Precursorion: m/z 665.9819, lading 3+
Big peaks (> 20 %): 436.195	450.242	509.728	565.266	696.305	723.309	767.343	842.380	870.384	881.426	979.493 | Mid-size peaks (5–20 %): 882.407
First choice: HLHGYDFFVIAMDQFR, probable
PTMs: none
Molecular formula: C94H130N24O23S
Calculated mass: 1994.9461 Da
Precursor mass error: -11.1 ppm
Backbone bonds with an ion: 7 of 15
Protein match: Laccase BP76 (A0A0S3AND7)
Position in protein: 546-561
Neutral mass: 1994.924 Da
Termini: one end was not made by the enzyme
Assigned peaks: 450.242 is y3+; 565.266 is y4+; 696.305 is y5+; 723.309 is b6+; 767.343 is y6+; 842.380 is a7+; 870.384 is b7+; 979.493 is y8+

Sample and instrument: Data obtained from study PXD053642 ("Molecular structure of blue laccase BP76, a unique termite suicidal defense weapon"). In terms of species, the sample is from Neocapritermes taracua. Purified BP76 reduced with TCEP, alkylated with chloroacetamide, digested with LysC then trypsin; nanoLC on C18 (5–35% ACN, 35 min) coupled to timsTOF SCP, positive-mode DDA PASEF. The sample: material: purified blue laccase BP76 protein; extract: LysC and trypsin digest. The proteins underwent trypsin digestion. Acquired on timsTOF SCP.